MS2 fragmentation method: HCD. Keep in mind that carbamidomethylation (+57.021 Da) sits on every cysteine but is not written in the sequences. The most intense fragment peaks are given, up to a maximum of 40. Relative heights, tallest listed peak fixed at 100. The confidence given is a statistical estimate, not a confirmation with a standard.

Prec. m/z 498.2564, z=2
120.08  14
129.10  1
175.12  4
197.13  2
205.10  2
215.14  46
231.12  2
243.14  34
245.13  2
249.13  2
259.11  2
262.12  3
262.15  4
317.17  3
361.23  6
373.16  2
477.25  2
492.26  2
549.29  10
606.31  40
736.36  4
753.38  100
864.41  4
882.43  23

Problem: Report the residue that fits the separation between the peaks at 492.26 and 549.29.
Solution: Measured gap 57.03 versus residue mass 57.02: a match to glycine (G).

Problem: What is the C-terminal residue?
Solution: Arginine, i.e. R.

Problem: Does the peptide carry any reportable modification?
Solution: No, none to report.

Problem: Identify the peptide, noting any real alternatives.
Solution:
#1 IEFGGMVSR (99%)

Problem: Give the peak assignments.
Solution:
mz,ion
175.12,y1
262.15,y2
361.23,y3
492.26,y4
549.29,y5
606.31,y6
753.38,y7
882.43,y8
243.14,b2
245.13,y2-NH3
736.36,y7-NH3
864.41,y8-H2O
215.14,a2
205.10,internal FG
262.12,internal FGG
120.08,imm. F